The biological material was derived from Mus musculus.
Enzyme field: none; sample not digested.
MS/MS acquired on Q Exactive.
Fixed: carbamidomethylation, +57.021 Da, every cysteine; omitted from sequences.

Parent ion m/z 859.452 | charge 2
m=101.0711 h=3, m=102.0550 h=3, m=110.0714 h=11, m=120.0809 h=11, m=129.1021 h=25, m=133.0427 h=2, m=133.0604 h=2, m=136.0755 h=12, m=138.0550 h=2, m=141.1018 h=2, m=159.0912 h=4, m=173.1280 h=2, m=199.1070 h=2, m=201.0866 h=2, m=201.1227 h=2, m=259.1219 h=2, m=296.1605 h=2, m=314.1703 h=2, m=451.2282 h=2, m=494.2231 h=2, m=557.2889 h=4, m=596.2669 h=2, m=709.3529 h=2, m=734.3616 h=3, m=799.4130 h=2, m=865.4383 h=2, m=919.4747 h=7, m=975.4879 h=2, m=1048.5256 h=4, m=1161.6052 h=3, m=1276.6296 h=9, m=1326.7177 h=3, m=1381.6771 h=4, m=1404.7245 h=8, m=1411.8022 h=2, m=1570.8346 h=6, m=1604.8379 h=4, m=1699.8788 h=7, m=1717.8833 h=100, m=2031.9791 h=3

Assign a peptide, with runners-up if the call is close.
* [+42.0106]-ASLKDLEGKWRLME - near certain, 99%

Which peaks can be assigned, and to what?
102.0550  immonium E
159.0912  immonium W
201.0866  b2
296.1605  b3-18
314.1703  b3
557.2889  b5
734.3616  y5
799.4130  b7
919.4747  y7
1048.5256  y8
1161.6052  y9
1276.6296  y10
1326.7177  b11
1404.7245  y11
1570.8346  b13
1604.8379  y13
1717.8833  precursor

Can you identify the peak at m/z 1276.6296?
The annotation at m/z 1276.6296 is y10, which stands for the last 10 residues (DLEGKWRLME), charge 1+.

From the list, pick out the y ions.
y5, y7, y8, y9, y10, y11 and y13.

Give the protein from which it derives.
Fatty acid-binding protein 5 (Fabp5, Q05816), residues 2 to 15.

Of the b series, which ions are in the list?
b2, b3, b5, b7, b11 and b13.